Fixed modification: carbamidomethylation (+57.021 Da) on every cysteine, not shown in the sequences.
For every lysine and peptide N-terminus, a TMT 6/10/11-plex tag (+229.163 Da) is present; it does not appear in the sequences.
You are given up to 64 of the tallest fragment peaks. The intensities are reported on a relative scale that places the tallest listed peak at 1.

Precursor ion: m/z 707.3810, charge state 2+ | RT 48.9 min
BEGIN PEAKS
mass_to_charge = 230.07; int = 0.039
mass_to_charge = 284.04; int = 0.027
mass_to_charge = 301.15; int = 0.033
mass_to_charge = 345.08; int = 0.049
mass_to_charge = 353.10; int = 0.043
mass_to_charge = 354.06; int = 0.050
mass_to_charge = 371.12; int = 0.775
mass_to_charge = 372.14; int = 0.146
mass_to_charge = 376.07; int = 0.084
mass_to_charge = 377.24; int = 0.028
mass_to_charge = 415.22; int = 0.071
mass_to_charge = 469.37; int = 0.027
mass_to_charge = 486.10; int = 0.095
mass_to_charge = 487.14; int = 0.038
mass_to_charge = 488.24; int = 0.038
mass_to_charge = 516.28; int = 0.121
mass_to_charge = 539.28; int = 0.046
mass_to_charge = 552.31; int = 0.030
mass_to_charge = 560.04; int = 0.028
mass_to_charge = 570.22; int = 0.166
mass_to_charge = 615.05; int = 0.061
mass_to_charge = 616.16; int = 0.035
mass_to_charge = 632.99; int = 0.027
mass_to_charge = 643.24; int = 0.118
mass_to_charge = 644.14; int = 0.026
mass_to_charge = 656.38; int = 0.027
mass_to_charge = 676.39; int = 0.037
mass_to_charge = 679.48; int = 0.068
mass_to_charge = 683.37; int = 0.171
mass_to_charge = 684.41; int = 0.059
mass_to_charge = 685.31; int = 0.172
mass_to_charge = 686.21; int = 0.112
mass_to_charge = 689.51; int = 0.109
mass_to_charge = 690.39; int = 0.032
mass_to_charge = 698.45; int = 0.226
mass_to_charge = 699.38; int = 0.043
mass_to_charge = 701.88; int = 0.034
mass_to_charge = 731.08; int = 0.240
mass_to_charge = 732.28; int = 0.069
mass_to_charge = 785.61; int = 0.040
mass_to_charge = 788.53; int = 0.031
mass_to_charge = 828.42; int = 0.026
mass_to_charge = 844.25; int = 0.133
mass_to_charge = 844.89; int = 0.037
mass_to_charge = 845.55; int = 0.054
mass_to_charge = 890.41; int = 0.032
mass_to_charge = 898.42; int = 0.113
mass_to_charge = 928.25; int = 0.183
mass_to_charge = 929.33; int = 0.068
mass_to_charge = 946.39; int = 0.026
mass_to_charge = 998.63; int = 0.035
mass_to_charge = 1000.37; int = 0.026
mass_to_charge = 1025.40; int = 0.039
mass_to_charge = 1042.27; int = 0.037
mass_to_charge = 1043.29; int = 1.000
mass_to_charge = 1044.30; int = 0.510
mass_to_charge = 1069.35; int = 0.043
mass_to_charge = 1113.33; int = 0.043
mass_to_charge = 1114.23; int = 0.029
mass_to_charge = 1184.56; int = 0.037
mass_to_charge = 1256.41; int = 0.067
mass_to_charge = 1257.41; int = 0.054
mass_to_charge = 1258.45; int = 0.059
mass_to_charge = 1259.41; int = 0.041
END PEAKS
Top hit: ANTPSVEDPVR
Certainty: confident, 99%
Mods: only the fixed ones
Calculated monoisotopic mass: 1412.7462 Da
Intensity explained: 61%
Cleavages seen: 6 of 10
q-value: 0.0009
Order not shown by the fragments: P4-V6, P9-R11
Peaks accounted for:
BEGIN PEAKS
mass_to_charge = 230.07; int = 0.039; id = ?
mass_to_charge = 284.04; int = 0.027; id = ?
mass_to_charge = 301.15; int = 0.033; id = b1
mass_to_charge = 345.08; int = 0.049; id = ?
mass_to_charge = 353.10; int = 0.043; id = y3-H2O
mass_to_charge = 354.06; int = 0.050; id = y3-NH3
mass_to_charge = 371.12; int = 0.775; id = y3
mass_to_charge = 372.14; int = 0.146; id = y3+i
mass_to_charge = 376.07; int = 0.084; id = ?
mass_to_charge = 377.24; int = 0.028; id = ?
mass_to_charge = 415.22; int = 0.071; id = b2
mass_to_charge = 469.37; int = 0.027; id = ?
mass_to_charge = 486.10; int = 0.095; id = y4
mass_to_charge = 487.14; int = 0.038; id = y4+i
mass_to_charge = 488.24; int = 0.038; id = ?
mass_to_charge = 516.28; int = 0.121; id = b3
mass_to_charge = 539.28; int = 0.046; id = ?
mass_to_charge = 552.31; int = 0.030; id = ?
mass_to_charge = 560.04; int = 0.028; id = ?
mass_to_charge = 570.22; int = 0.166; id = ?
mass_to_charge = 615.05; int = 0.061; id = y5
mass_to_charge = 616.16; int = 0.035; id = ?
mass_to_charge = 632.99; int = 0.027; id = ?
mass_to_charge = 643.24; int = 0.118; id = ?
mass_to_charge = 644.14; int = 0.026; id = ?
mass_to_charge = 656.38; int = 0.027; id = ?
mass_to_charge = 676.39; int = 0.037; id = ?
mass_to_charge = 679.48; int = 0.068; id = ?
mass_to_charge = 683.37; int = 0.171; id = b5-NH3
mass_to_charge = 684.41; int = 0.059; id = b5-NH3+i
mass_to_charge = 685.31; int = 0.172; id = ?
mass_to_charge = 686.21; int = 0.112; id = ?
mass_to_charge = 689.51; int = 0.109; id = ?
mass_to_charge = 690.39; int = 0.032; id = ?
mass_to_charge = 698.45; int = 0.226; id = parent-H2O²⁺
mass_to_charge = 699.38; int = 0.043; id = ?
mass_to_charge = 701.88; int = 0.034; id = ?
mass_to_charge = 731.08; int = 0.240; id = ?
mass_to_charge = 732.28; int = 0.069; id = ?
mass_to_charge = 785.61; int = 0.040; id = ?
mass_to_charge = 788.53; int = 0.031; id = ?
mass_to_charge = 828.42; int = 0.026; id = ?
mass_to_charge = 844.25; int = 0.133; id = ?
mass_to_charge = 844.89; int = 0.037; id = ?
mass_to_charge = 845.55; int = 0.054; id = ?
mass_to_charge = 890.41; int = 0.032; id = ?
mass_to_charge = 898.42; int = 0.113; id = y8
mass_to_charge = 928.25; int = 0.183; id = b7
mass_to_charge = 929.33; int = 0.068; id = b7+i
mass_to_charge = 946.39; int = 0.026; id = ?
mass_to_charge = 998.63; int = 0.035; id = ?
mass_to_charge = 1000.37; int = 0.026; id = ?
mass_to_charge = 1025.40; int = 0.039; id = b8-H2O
mass_to_charge = 1042.27; int = 0.037; id = ?
mass_to_charge = 1043.29; int = 1.000; id = b8
mass_to_charge = 1044.30; int = 0.510; id = b8+i
mass_to_charge = 1069.35; int = 0.043; id = ?
mass_to_charge = 1113.33; int = 0.043; id = y10
mass_to_charge = 1114.23; int = 0.029; id = y10+i
mass_to_charge = 1184.56; int = 0.037; id = ?
mass_to_charge = 1256.41; int = 0.067; id = ?
mass_to_charge = 1257.41; int = 0.054; id = ?
mass_to_charge = 1258.45; int = 0.059; id = ?
mass_to_charge = 1259.41; int = 0.041; id = ?
END PEAKS

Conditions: Organisms in this study: Homo sapiens and Mus musculus. Sample details: material: hippocampus; tmt channels: Ubqln2 knockout and wild type littermates mixed; method: TMT10-plex SPS-MS3, Orbitrap Fusion; fraction: 6. The protease used was trypsin. Fragmentation | CID. Fragment tolerance: 0.5 m/z.